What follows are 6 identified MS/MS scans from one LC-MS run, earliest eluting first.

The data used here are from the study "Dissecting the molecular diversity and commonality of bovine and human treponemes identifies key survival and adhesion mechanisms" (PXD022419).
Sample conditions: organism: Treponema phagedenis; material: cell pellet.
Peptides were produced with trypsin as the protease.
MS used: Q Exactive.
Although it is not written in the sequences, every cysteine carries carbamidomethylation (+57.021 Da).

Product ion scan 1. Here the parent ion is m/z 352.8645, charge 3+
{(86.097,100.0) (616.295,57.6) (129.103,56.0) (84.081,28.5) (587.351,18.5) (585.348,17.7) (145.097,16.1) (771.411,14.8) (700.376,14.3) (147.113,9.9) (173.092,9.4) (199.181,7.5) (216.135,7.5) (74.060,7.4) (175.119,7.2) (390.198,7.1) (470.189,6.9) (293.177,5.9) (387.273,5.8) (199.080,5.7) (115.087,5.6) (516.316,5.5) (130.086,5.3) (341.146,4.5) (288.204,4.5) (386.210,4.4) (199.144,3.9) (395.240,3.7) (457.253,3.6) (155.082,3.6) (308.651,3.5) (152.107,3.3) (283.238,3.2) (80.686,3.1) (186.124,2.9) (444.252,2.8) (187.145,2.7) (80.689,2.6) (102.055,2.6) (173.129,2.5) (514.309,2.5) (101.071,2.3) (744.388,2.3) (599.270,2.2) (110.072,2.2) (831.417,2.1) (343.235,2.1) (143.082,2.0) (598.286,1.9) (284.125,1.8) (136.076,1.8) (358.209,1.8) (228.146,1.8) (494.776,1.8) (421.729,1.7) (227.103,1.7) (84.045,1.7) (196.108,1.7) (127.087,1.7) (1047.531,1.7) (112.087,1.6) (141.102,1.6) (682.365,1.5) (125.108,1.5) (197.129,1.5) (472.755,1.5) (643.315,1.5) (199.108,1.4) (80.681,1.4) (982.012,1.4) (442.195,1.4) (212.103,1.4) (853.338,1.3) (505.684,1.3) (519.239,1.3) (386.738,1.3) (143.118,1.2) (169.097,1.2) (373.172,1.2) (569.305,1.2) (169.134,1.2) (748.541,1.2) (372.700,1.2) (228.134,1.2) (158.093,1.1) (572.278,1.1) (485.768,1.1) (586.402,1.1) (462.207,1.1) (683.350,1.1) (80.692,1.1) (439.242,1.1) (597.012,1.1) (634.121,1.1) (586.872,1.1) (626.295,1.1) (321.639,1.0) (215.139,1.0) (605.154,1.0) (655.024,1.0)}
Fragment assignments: 147.113 is y1 +K, 74.060 is y1 2+, 358.209 is y3 +PN, 514.309 is y4 +R, 585.348 is y5 +A, 293.177 is y5 2+, 700.376 is y6 +D, 771.411 is y7 +A, 386.210 is y7 2+, 421.729 is y8 2+ +A, 215.139 is b2 +LT, 129.103 is y1-H2O, 130.086 is y1-NH3, 683.350 is y6-NH3, 197.129 is b2-H2O, 187.145 is a2, 439.242 is internal ARPN, 84.081 is immonium K-NH3, 86.097 is immonium L/I, 112.087 is immonium R-NH3
Shortlist:
#1 LTAADARPNK [99%]
Molecular formula: C44H77N15O15 | Theoretical neutral mass: 1055.5724 Da | From protein: type II site-specific deoxyribonuclease (FUT82_16370, A0AAE6M816)

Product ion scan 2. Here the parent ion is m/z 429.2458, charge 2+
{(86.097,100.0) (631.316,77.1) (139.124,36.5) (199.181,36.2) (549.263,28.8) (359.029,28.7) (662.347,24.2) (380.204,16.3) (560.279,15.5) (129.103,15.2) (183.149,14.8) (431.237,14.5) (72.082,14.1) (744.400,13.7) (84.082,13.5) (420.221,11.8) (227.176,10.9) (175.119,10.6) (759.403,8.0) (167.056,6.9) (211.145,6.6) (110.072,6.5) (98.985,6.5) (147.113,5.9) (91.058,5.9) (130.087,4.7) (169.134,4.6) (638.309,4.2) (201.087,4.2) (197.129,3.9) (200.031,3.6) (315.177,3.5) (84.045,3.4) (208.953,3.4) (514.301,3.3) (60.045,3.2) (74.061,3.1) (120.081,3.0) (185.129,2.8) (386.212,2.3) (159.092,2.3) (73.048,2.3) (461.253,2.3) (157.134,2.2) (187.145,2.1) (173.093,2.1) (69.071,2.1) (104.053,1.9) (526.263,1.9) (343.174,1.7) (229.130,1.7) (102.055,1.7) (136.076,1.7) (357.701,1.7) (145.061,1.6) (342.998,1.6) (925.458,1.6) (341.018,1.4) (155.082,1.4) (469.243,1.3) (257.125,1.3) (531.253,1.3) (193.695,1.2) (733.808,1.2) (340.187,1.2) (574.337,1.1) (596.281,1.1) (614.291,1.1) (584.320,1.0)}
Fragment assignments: 175.119 is y1 +R, 431.237 is y4 +ANA, 560.279 is y5 +E, 631.316 is y6 +A, 744.400 is y7 +L, 227.176 is b2 +IL, 229.130 is y2-NH3, 343.174 is y3-NH3, 614.291 is y6-NH3, 199.181 is a2, 157.134 is internal LA-CO, 173.093 is internal AE-CO, 185.129 is internal LA, 201.087 is internal AE, 257.125 is internal ANA, 84.045 is immonium E-H2O, 86.097 is immonium L/I, 102.055 is immonium E
Shortlist:
#1 ILAEANAR [99%]
Molecular formula: C36H64N12O12 | Theoretical neutral mass: 856.4767 Da | From protein: ABC transporter substrate-binding protein (FUT82_04105, A0AAE6IS44)
Further peaks fit a co-eluting peptide: VPLEGSTR, 2+, precursor 429.74. Ions: 197.129 is b2, 420.221 is y4, 549.263 is y5, 662.347 is y6, 759.403 is y7

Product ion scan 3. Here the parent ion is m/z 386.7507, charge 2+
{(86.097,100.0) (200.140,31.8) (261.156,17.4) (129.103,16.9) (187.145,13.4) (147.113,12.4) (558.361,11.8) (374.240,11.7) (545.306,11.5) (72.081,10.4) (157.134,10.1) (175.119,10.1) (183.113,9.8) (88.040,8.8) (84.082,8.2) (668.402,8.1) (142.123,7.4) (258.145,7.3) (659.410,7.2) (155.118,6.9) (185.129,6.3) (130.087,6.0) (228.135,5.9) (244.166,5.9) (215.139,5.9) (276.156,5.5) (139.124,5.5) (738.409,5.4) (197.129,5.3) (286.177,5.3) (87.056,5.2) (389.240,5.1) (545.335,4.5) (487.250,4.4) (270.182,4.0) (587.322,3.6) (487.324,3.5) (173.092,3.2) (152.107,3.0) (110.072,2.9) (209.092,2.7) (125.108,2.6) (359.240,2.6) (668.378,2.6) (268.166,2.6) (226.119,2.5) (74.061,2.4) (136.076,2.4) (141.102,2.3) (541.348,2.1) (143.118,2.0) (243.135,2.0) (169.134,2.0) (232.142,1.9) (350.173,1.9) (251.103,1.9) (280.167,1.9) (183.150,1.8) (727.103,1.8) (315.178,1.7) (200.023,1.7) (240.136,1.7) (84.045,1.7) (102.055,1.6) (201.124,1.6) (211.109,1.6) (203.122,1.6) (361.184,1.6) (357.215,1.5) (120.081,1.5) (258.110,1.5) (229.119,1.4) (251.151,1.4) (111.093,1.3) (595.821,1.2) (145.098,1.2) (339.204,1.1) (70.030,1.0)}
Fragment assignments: 147.113 is y1 +K, 261.156 is y2 +N, 374.240 is y3 +I, 487.324 is y4 +I, 244.166 is y4 2+, 558.361 is y5 +A, 659.410 is y6 +T, 215.139 is b2 +LT, 286.177 is b3 +A, 129.103 is y1-H2O, 130.087 is y1-NH3, 357.215 is y3-NH3, 197.129 is b2-H2O, 268.166 is b3-H2O, 187.145 is a2, 145.098 is internal TA-CO, 157.134 is internal AI-CO, 173.092 is internal TA, 185.129 is internal AI, 200.140 is internal IN-CO, 228.135 is internal IN, 74.061 is immonium T, 84.082 is immonium K-NH3, 86.097 is immonium L/I, 87.056 is immonium N
Shortlist:
#1 LTAIINK [98%]
Molecular formula: C35H65N9O10 | Theoretical neutral mass: 771.4854 Da | From protein: Protein RecA (recA, A0A0B7H0C5)

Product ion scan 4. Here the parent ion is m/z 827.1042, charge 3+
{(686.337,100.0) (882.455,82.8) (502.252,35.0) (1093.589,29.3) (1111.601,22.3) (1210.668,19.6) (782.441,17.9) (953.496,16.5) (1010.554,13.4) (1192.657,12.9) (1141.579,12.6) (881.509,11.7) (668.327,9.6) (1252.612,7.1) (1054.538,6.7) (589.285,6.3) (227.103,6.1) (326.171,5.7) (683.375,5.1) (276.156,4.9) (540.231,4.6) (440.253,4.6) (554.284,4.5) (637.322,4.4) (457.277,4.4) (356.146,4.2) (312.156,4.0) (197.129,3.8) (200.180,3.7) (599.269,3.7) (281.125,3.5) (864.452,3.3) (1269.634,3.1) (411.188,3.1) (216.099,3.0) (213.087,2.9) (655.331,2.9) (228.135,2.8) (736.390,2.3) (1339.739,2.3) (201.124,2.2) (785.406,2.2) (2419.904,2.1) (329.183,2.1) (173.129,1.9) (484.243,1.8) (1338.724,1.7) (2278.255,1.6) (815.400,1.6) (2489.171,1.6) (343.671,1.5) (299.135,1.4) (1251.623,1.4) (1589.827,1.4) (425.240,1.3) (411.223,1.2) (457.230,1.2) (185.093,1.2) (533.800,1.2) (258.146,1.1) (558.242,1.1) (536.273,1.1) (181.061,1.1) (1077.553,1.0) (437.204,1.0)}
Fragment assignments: 276.156 is y2 +EK, 502.252 is y4 +PE, 589.285 is y5 +S, 686.337 is y6 +P, 343.671 is y6 2+, 785.406 is y7 +V, 882.455 is y8 +P, 953.496 is y9 +A, 1054.538 is y10 +T, 1141.579 is y11 +S, 1269.634 is y12 +Q, 457.277 is b4, 683.375 is b6 +PE, 782.441 is b7 +V, 881.509 is b8 +V, 1010.554 is b9 +E, 1111.601 is b10 +T, 1210.668 is b11 +V, 1338.724 is b12 +Q, 258.146 is y2-H2O, 484.243 is y4-H2O, 668.327 is y6-H2O, 864.452 is y8-H2O, 1251.623 is y12-H2O, 1252.612 is y12-NH3, 440.253 is b4-NH3, 1093.589 is b10-H2O, 1192.657 is b11-H2O, 173.129 is internal IS-CO, 185.093 is internal PS, 197.129 is internal PV, 201.124 is internal IS, 216.099 is internal SQ, 227.103 is internal PE, 228.135 is internal VQ, 326.171 is internal PEV, 329.183 is internal ISQ, 356.146 is internal PEE, 411.188 is internal PSPE, 425.240 is internal PEVV, 457.230 is internal EVVE, 540.231 is internal PSPEE, 554.284 is internal PEVVE, 655.331 is internal PEVVET, 1339.739 is b12 M+1
Shortlist:
#1 KISQPEVVETVQSTAPVPSPEEK [99%]
Molecular formula: C108H179N27O39 | Theoretical neutral mass: 2478.2853 Da | From protein: Translation initiation factor IF-2 (infB, A0AAE6IRQ9)

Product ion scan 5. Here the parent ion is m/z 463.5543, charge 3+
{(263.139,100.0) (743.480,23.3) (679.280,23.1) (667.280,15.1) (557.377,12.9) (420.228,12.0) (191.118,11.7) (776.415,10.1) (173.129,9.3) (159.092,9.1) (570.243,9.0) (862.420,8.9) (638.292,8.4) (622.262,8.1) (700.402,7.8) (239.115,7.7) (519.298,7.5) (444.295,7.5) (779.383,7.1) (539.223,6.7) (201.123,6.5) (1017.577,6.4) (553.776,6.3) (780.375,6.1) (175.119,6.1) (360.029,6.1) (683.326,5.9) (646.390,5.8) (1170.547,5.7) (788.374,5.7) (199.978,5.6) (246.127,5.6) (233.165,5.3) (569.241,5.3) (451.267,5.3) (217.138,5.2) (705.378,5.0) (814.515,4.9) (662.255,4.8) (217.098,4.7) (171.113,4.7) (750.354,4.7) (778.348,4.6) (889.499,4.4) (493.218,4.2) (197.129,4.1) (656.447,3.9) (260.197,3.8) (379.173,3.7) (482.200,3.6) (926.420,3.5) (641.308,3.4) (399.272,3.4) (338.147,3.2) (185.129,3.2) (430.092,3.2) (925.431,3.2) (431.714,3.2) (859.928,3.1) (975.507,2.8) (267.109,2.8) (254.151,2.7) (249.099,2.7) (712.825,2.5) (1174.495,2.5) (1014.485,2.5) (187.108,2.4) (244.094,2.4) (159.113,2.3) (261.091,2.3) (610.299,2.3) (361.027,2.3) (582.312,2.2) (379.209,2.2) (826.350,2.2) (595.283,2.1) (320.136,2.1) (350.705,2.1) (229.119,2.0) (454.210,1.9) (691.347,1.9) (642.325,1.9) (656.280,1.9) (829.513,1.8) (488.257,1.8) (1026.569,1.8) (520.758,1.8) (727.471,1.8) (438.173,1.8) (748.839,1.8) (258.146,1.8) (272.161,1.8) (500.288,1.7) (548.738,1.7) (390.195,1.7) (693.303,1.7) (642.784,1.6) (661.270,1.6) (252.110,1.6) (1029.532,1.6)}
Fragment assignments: 642.325 is y5, 779.383 is y6 +H, 390.195 is y6 2+, 926.420 is y7 +M[Oxidation], 1170.547 is y9 +ML, 862.420 is y7-CH4SO, 975.507 is y8-CH4SO, 191.118 is a2
Shortlist:
#1 AFMLM[Oxidation]HQFGYK [90%]
Molecular formula: C65H93N15O15S2 | Theoretical neutral mass: 1387.6417 Da | From protein: FprA family A-type flavoprotein (FUT82_13570, A0A0B7GWN0)
Further peaks fit a co-eluting peptide: IGSAEHPMTPEHHIAWVCLK, 5+, precursor 463.43. Ions: 171.113 is b2, 258.146 is b3, 260.197 is y2, 420.228 is y3, 519.298 is y4, 595.283 is b6, 705.378 is y5, 776.415 is y6, 889.499 is y7

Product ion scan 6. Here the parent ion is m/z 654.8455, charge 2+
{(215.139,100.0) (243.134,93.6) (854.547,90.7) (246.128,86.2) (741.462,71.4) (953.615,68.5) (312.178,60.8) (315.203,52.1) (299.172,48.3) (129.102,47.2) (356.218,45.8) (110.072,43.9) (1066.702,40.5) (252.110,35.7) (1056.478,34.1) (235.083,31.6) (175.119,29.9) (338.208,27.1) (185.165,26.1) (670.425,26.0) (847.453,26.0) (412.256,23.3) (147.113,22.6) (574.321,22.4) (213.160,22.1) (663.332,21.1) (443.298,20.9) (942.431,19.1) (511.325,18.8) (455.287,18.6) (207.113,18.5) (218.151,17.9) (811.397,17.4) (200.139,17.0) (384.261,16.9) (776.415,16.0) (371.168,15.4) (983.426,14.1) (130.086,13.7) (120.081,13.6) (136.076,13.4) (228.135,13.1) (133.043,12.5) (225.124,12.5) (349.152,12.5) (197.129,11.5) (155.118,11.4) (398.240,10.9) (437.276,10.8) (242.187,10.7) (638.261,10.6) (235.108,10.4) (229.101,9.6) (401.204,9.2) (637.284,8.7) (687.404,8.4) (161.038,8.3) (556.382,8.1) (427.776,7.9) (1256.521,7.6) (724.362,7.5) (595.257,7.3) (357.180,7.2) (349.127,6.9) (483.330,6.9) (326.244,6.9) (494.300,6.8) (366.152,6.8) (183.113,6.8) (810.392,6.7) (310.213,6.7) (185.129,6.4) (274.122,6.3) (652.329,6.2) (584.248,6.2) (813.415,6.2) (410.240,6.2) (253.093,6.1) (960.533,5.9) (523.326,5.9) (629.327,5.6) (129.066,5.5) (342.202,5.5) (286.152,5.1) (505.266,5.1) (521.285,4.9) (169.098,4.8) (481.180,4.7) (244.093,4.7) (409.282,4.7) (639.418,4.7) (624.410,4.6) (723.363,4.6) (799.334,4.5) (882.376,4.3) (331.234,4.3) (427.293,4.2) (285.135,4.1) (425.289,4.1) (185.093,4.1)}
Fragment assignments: 147.113 is y1 +K, 505.266 is y5, 663.332 is y7 +GT, 776.415 is y8 +I, 847.453 is y9 +A, 960.533 is y10 +I, 235.108 is b2 +SF, 349.152 is b3 +N, 129.102 is y1-H2O, 130.086 is y1-NH3, 629.327 is b6-NH3, 207.113 is a2, 120.081 is immonium F
Shortlist:
#1 SFNIAIGTTAEGK [90%]
Molecular formula: C57H93N15O20 | Theoretical neutral mass: 1307.6721 Da | From protein: DUF979 domain-containing protein (TPHV1_130080, A0A0B7GU47)
Further peaks fit a co-eluting peptide: EIIVLANLKPAK, 2+, precursor 654.92. Ions: 218.151 is y2, 243.134 is b2, 315.203 is y3, 356.218 is b3, 443.298 is y4, 455.287 is b4, 556.382 is y5, 670.425 is y6, 741.462 is y7, 854.547 is y8, 953.615 is y9, 1066.702 is y10